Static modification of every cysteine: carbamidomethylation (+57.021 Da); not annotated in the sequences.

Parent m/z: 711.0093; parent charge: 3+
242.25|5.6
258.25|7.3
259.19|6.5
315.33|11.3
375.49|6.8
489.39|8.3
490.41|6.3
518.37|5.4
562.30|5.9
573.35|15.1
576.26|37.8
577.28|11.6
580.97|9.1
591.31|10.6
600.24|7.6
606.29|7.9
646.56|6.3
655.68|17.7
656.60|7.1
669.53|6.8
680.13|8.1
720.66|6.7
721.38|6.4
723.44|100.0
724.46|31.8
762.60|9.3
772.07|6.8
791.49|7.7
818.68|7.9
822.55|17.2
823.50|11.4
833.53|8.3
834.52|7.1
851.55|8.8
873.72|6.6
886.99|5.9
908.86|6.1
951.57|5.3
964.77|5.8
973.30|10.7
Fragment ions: b3 at 315.33; y4 at 489.39; b9-H2O(2+) at 518.37; b5-H2O at 573.35; y5 at 576.26; y5+i at 577.28; b5 or b10(2+) at 591.31; b11-H2O(2+) at 646.56; b11(2+) at 655.68; y6 at 723.44; y6+i at 724.46; b7 at 791.49; y7 at 822.55; y7+i at 823.50; y16(2+) at 973.30
Assignment: SVQEFLSDM(+15.99)KQVFSNAER (prob. 99%)
Formula: C91H143N25O32S | Calculated mass: 2130.0052 Da | Share of listed intensity explained: 63% | Backbone bonds with an ion: 7 of 17 | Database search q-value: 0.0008 | Protein match: Tyrosine-protein kinase BAZ1B (BAZ1B, A0A8V1AMK9) | Observed mass: 2130.006 Da | Residues whose order the peaks leave open: S1-V2, E4-S7, D8-Q11, N15-R18

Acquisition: Taxonomy: Gallus gallus. The study uses SILAC-based quantitative proteomics to characterise the protein composition of the mitotic chromosome scaffold in chicken cells. Heavy-labelled (Arg10/Lys8) and light samples are mixed and measured together, so each run holds several conditions. Protease used: trypsin. Recorded on LTQ Orbitrap Velos. Expect fragment mass errors of up to 0.5 m/z.